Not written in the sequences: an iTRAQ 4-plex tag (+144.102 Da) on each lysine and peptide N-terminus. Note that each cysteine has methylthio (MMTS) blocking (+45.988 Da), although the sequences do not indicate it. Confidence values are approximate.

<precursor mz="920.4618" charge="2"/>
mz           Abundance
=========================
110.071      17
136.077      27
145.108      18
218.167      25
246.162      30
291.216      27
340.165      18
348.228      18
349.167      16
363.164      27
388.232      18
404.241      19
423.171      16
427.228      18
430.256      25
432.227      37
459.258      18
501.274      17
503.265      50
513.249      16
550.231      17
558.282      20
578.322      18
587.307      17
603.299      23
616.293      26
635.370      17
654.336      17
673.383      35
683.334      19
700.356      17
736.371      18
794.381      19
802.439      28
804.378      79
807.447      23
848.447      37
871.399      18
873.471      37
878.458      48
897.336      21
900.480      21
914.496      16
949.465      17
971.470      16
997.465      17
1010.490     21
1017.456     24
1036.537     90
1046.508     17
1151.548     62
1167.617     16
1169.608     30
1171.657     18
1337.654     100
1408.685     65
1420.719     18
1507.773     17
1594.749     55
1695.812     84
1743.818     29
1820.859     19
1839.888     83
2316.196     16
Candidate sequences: {"TWAWDYAESAVAGLR": 0.99}
PTMs: only the fixed ones
Precursor error: +0.9 ppm
Intensity explained: 38%
From protein: Class I SAM-dependent methyltransferase (DN052_12305, A0A2W1K1C0)
Position in protein: 62-76
Assigned peaks: imm Y 136.077 | tag ion 145.108 | a2 404.241 | b2 432.227 | b3 503.265 | y7 673.383 | y8 802.439 | b5 804.378 | y9 873.471 | y10 1036.537 | y11 1151.548 | y12 1337.654 | y13 1408.685 | y14 1594.749

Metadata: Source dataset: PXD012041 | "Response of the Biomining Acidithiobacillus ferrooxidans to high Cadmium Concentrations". Derived from Acidithiobacillus ferrooxidans ATCC 53993. Experimental condition: strain: ATCC 53993; material: cells; itraq mix: control (114), adapted to 100 mM CdSO4 (115), 60 min shock in 75 mM CdSO4 (116). The protein sample was treated with trypsin for digestion. These spectra were measured on TripleTOF 5600.